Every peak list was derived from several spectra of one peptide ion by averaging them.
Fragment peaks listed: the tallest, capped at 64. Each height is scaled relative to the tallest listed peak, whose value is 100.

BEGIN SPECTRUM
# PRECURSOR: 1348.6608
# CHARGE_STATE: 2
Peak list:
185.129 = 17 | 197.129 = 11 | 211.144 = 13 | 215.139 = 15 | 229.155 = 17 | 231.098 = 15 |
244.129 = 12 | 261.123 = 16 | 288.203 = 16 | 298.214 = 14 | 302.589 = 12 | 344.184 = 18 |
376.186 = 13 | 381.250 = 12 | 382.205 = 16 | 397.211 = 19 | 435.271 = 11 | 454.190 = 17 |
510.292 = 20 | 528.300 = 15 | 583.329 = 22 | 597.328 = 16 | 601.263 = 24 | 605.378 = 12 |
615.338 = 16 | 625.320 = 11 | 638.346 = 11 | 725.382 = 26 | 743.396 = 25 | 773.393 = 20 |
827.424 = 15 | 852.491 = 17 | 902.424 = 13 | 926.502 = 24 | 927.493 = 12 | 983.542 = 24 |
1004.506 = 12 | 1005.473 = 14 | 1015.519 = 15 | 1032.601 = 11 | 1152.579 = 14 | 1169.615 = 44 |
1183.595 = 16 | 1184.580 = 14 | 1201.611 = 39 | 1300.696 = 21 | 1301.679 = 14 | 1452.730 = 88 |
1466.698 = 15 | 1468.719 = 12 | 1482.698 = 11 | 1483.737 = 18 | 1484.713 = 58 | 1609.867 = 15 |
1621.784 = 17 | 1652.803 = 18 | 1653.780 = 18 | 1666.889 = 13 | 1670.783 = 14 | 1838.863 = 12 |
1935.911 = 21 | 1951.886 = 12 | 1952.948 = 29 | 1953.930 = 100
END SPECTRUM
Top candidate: ALLTESQPWWPADW[Dioxidation]GSYAGLFIR (50%); else ALLTESQPWW[Dioxidation]PADWGSYAGLFIR (45%)
Positional isomers that this scan does not fully resolve.
Taxon: Escherichia coli
Annotation under the best match: {"1953.930": "y16", "1484.713": "y13", "1201.611": "y10", "725.382": "b7-H2O", "743.396": "b7", "926.502": "y8", "983.542": "y9", "1935.911": "y16-H2O", "510.292": "b5-H2O", "1653.780": "y14-NH3", "344.184": "internal-LTE", "1652.803": "y14-H2O", "185.129": "b2", "597.328": "b6-H2O", "288.203": "y2", "1183.595": "y10-H2O", "615.338": "b6", "528.300": "b5", "1466.698": "y13-H2O", "215.139": "internal-LT", "231.098": "internal-TE", "1184.580": "y10-NH3", "1670.783": "y14", "298.214": "b3", "381.250": "b4-H2O", "927.493": "y8 M+1", "605.378": "y5", "1838.863": "y15-H2O", "197.129": "internal-LT-H2O", "435.271": "y3"}

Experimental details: Sample origin: Escherichia coli. Precursor fragmentation: HCD.